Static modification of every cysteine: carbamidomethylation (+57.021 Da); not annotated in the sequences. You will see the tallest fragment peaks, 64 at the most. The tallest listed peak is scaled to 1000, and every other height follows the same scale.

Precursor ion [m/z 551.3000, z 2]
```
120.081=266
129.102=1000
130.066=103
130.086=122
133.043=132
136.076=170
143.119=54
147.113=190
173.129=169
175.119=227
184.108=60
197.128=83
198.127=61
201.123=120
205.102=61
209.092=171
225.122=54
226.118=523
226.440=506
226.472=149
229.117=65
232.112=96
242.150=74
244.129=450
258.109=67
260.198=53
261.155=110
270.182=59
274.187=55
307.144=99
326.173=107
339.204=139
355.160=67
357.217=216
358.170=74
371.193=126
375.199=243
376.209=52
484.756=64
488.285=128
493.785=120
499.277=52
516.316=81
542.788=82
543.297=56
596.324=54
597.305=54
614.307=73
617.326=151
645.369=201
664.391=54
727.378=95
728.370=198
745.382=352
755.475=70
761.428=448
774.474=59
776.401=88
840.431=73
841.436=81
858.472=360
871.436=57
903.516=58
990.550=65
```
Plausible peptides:
* DKIQEINNK (0.99)
Modifications: none
Theoretical neutral mass: 1100.5826 Da
Error: +2.6 ppm
Explained intensity: 49%
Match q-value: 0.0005
Protein: Laminin subunit alpha-4 (LAMA4, Q16363)
Position in protein: 393-401
Taxon: Homo sapiens
Peak identities:
- y1-H2O, 129.102
- y1-NH3, 130.086
- y1, 147.113
- b2-H2O, 226.118
- b2, 244.129
- y2, 261.155
- b3-H2O, 339.204
- b3, 357.217
- y3-NH3, 358.170
- internal IQE, 371.193
- y3, 375.199
- y4, 488.285
- y8++, 493.785
- precursor-NH3++, 542.788
- b5, 614.307
- y5, 617.326
- y6-H2O, 727.378
- y6, 745.382
- b7, 841.436
- y7, 858.472

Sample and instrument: The biological material was derived from Homo sapiens. Digestion enzyme: trypsin. Measured on Orbitrap Exploris 480.